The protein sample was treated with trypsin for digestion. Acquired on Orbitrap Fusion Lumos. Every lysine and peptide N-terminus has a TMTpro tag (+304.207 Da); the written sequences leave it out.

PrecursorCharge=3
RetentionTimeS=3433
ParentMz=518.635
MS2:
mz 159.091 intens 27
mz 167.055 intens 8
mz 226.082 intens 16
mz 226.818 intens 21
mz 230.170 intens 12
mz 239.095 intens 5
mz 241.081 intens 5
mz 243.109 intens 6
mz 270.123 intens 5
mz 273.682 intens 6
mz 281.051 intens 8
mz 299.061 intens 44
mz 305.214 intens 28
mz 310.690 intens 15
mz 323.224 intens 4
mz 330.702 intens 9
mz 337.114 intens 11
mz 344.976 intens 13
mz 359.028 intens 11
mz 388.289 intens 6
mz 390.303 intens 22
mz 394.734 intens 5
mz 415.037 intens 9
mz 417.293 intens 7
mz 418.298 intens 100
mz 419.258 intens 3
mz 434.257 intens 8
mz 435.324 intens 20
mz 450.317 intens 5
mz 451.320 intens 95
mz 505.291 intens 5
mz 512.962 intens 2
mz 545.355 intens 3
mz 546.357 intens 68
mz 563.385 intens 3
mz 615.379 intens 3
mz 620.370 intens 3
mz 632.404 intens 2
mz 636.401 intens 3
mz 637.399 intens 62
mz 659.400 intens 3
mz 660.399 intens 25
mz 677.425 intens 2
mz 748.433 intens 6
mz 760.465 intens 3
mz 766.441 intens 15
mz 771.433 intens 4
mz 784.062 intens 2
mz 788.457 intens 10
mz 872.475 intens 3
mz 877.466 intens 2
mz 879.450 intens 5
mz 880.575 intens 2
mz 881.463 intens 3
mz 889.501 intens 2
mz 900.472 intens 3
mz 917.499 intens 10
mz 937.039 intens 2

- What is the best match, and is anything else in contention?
  LQNQEWK (99%)

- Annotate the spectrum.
  159.091 [W immonium], 243.109 [int QN], 305.214 [cleaved tag], 310.690 [y2-NH3++], 390.303 [a1], 418.298 [b1], 451.320 [y1], 512.962 [prec-NH3+++], 546.357 [b2], 620.370 [y2-NH3], 632.404 [a3], 637.399 [y2], 660.399 [b3], 748.433 [y3-H2O], 760.465 [a4], 766.441 [y3], 771.433 [b4-NH3], 788.457 [b4], 877.466 [y4-NH3], 889.501 [a5], 900.472 [b5-NH3], 917.499 [b5]

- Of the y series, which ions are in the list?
  y1, y2 and y3.